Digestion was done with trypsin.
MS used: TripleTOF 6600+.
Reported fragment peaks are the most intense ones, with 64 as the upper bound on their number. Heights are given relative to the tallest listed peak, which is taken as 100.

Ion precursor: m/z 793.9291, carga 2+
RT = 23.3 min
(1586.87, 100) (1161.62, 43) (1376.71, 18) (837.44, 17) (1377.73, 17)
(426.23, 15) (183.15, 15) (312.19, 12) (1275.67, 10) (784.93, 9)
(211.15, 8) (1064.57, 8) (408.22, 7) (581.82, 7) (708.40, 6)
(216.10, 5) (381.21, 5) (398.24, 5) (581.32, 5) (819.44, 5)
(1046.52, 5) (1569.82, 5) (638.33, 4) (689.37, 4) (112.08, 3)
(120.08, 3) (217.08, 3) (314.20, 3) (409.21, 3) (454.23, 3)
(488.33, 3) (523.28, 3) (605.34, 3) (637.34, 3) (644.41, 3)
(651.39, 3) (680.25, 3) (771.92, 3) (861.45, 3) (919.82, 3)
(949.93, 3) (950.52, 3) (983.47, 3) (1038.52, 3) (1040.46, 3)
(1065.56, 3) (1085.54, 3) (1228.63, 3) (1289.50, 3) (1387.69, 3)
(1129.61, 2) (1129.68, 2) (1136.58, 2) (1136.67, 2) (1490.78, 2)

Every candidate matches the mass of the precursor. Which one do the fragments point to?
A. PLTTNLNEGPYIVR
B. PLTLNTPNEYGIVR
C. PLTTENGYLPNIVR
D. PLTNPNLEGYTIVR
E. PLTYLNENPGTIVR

D fits best. b and y ion matches: 5 for A, 5 for B, 6 for C, 15 for D and 5 for E.

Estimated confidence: near certain
Marked peaks: 1161.62 y(10) | 1376.71 y(12) | 837.44 y(7) | 426.23 b(4) | 183.15 a(2) | 312.19 b(3) | 1275.67 y(11) | 784.93 precursor-H2O++ | 211.15 b(2) | 1064.57 y(9) | 408.22 b(4)-H2O | 708.40 y(6) | 398.24 a(4) | 581.32 y(10)++ | 819.44 y(7)-H2O | 638.33 y(11)++ | 409.21 b(4)-NH3 | 523.28 b(5) | 637.34 b(6) | 651.39 y(5) | 861.45 b(8)-H2O | 950.52 y(8)